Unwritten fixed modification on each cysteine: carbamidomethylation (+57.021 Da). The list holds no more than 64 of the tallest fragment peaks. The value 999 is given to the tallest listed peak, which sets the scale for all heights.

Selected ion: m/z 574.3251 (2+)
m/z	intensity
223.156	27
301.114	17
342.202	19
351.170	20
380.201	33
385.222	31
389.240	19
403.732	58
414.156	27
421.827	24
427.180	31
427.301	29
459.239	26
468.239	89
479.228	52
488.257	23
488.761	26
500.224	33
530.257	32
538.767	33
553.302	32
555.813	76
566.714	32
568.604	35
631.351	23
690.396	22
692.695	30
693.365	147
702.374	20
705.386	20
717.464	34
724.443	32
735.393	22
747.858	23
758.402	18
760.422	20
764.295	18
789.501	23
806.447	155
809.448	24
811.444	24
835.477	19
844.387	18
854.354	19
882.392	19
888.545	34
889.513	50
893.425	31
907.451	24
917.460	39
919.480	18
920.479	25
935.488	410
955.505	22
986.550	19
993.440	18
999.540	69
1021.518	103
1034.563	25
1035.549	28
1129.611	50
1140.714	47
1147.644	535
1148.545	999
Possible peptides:
1. LVELK[hydroxyisobutyryl]QM[Oxidation]GK (probable, 90%)
Elemental formula: C50H90N12O16S
Monoisotopic mass: 1146.6318 Da
Mass error: +3.3 ppm
Share of listed intensity explained: 35%
Bonds covered: 6 of 8
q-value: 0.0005
Neutral mass: 1146.636 Da
Annotated peaks: 342.202 is b3, 351.170 is y3, 403.732 is y6++, 459.239 is y7-H2O++, 479.228 is y4, 693.365 is y5, 806.447 is y6, 935.488 is y7, 1034.563 is y8, 1147.644 is prec

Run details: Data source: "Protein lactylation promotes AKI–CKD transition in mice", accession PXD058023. Species: Mus musculus. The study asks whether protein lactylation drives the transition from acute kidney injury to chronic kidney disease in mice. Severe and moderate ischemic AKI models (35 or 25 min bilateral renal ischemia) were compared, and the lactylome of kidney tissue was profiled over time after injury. Recorded for this sample: material: kidney. Proteins were digested with trypsin. The instrument in this experiment was timsTOF Pro. Charge deconvolution was applied to those fragments whose charge was readable.